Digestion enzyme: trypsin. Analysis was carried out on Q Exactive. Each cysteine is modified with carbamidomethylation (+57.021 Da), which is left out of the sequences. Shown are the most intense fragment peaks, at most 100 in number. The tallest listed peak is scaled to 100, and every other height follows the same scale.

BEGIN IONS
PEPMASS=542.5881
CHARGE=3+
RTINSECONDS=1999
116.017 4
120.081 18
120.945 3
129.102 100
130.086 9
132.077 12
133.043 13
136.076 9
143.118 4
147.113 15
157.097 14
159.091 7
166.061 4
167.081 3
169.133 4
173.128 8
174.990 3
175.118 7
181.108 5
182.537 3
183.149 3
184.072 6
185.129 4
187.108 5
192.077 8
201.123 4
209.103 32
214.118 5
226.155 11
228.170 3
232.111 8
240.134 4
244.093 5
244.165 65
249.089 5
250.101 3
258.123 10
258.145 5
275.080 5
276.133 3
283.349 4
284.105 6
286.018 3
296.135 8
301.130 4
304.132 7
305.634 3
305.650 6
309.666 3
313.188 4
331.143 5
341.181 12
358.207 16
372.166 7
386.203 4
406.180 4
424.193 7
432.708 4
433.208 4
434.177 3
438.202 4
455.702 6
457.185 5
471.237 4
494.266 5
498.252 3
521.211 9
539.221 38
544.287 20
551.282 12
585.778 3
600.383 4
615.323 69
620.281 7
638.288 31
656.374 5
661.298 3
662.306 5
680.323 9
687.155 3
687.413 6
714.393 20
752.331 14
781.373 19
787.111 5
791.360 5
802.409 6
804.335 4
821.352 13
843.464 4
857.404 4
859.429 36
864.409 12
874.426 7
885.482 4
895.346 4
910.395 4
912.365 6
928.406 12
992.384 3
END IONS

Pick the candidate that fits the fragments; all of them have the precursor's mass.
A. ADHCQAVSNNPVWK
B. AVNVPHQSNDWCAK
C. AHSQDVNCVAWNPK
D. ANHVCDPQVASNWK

Candidate C. Matches among the b and y ions: 1 for A, 2 for B, 14 for C and 1 for D.

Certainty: confident, 99%
Labelled peaks: 129.102 y1-H2O | 130.086 y1-NH3 | 133.043 imm C(cam) | 147.113 y1 | 159.091 imm W | 181.108 a2 | 209.103 b2 | 214.118 int(VN) | 226.155 y2-H2O | 244.093 int(QD) | 244.165 y2 | 258.123 int(AW) | 275.080 int(NC) | 296.135 b3 | 301.130 int(WN) | 331.143 int(CVA) | 341.181 y3-NH3 | 358.207 y3 | 372.166 int(AWN) | 406.180 b4-H2O | 424.193 b4 | 471.237 int(VAWN) | 521.211 b5-H2O | 539.221 b5 | 544.287 y4 | 615.323 y5 | 620.281 b6-H2O | 638.288 b6 | 714.393 y6 | 752.331 b7 | 857.404 y7-NH3 | 874.426 y7 | 912.365 b8